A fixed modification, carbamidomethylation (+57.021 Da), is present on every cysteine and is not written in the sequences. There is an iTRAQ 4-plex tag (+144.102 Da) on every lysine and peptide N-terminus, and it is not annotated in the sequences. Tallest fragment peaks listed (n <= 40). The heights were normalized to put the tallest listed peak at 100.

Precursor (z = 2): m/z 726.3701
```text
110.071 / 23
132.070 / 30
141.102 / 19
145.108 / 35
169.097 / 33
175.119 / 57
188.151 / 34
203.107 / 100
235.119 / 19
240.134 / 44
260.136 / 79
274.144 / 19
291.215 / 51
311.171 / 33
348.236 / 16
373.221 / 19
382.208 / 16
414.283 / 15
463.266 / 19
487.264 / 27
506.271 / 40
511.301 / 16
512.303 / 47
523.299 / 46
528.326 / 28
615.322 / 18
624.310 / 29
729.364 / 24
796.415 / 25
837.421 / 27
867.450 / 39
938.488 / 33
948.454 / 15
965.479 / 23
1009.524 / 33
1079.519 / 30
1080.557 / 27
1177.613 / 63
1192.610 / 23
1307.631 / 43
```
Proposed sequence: DLNQNVSSFQR, confident
PTMs: only the fixed ones; Chemical formula: C58[13C]3H98N19[15N]O21; Monoisotopic mass: 1450.7286 Da; Mass error: -2.1 ppm; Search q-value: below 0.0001; From protein: V-type proton ATPase 116 kDa subunit a 2 (Atp6v0a2, P15920); Protein positions: 39-49; Observed mass: 1450.726 Da
Fragment assignments: [(175.12, "y1"), (624.31, "y5"), (837.42, "y7"), (965.48, "y8"), (1079.52, "y9"), (1192.61, "y10"), (260.14, "b1"), (373.22, "b2"), (487.26, "b3"), (615.32, "b4"), (729.36, "b5"), (948.45, "y8-NH3"), (145.11, "tag ion")]

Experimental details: The sample material stems from Mus musculus. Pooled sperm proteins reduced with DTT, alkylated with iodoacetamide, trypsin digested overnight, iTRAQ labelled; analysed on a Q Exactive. Recorded for this sample: material: sperm; itraq mix: Cmtm4 knockout and wild type. The proteins underwent trypsin digestion. Tandem mass spectra were obtained on Q Exactive.